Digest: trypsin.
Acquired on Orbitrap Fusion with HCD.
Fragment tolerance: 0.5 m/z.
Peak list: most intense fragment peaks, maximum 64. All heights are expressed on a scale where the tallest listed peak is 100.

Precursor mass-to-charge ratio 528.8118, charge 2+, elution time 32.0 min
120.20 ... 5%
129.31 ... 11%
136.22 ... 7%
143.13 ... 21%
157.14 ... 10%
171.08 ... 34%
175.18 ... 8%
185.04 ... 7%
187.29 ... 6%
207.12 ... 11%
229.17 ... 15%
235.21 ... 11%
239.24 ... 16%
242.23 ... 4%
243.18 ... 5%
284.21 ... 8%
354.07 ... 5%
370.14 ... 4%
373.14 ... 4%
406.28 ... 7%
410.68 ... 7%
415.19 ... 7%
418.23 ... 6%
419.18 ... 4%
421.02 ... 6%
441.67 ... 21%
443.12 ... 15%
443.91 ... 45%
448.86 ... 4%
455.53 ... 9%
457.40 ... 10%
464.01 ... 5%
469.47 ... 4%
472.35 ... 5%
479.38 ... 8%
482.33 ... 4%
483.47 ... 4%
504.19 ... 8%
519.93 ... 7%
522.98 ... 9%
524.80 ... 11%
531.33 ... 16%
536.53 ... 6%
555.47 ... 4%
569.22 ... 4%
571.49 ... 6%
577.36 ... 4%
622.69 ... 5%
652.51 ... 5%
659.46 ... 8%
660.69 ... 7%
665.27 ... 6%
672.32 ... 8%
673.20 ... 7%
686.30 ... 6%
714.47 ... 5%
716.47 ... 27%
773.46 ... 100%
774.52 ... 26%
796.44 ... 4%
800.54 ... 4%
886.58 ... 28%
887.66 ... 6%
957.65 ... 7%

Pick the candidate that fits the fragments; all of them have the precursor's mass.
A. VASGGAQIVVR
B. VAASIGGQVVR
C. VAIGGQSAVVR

C (VAIGGQSAVVR). The counts of b and y ions that match are 9 for A, 8 for B and 12 for C.

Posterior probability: 99%
Peak assignments:
| m/z | ion |
|---|---|
| 143.13 | a2 |
| 157.14 | y1-H2O |
| 171.08 | b2 |
| 175.18 | y1 |
| 284.21 | b3 |
| 373.14 | y3 |
| 443.91 | y9++ |
| 479.38 | y10++ |
| 519.93 | prec-H2O++ |
| 531.33 | y5 |
| 659.46 | y6 |
| 716.47 | y7 |
| 773.46 | y8 |
| 774.52 | y8 M+1 |
| 886.58 | y9 |
| 887.66 | y9 M+1 |
| 957.65 | y10 |